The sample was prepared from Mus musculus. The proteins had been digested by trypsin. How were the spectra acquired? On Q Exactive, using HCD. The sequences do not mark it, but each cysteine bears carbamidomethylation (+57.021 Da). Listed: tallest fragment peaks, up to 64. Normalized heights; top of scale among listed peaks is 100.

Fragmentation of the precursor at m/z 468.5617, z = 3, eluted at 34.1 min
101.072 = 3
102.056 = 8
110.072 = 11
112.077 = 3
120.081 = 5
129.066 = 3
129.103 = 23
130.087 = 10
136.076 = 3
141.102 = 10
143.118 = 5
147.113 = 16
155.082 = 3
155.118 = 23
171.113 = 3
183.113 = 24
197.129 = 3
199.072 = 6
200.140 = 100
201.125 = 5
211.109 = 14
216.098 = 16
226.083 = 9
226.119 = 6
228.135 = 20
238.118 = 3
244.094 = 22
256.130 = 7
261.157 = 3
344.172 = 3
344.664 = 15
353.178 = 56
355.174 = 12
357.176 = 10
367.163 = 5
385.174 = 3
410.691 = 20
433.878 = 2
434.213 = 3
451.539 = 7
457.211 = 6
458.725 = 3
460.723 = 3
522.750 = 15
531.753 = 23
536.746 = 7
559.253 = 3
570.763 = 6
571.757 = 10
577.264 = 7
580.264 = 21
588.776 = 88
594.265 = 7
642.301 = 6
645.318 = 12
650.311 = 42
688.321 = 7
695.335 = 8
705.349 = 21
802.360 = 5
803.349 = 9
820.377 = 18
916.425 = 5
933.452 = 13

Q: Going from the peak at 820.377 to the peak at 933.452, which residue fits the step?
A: The spacing of 113.075 matches leucine or isoleucine (L/I), whose residue mass is 113.084.

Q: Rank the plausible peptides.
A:
1) NLNELDQRCNK [very high]

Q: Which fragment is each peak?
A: 200.140 [a2] | 588.776 [y9^2] | 353.178 [y5^2] | 129.103 [y1-18] | 531.753 [y8^2] | 244.094 [int NE] | 580.264 [y9-17^2] | 705.349 [y5] | 410.691 [y6^2] | 228.135 [b2] | 820.377 [y6] | 216.098 [int NE-28] | 147.113 [y1] | 344.664 [y5-17^2] | 522.750 [y8-18^2] | 211.109 [b2-17] | 933.452 [y7] | 645.318 [y10^2] | 130.087 [y1-17] | 357.176 [int LNE] | 226.083 [int NE-18] | 803.349 [y6-17] | 102.056 [Imm-E] | 688.321 [y5-17] | 802.360 [y6-18] | 916.425 [y7-17] | 261.157 [y2] | 458.725 [y7-17^2] | 101.072 [Imm-Q]

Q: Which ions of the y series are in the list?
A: y1, y2, y5, y6, y7, y8, y9 and y10.

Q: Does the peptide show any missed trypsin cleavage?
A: The count is 1, after R8.

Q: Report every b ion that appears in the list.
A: b2.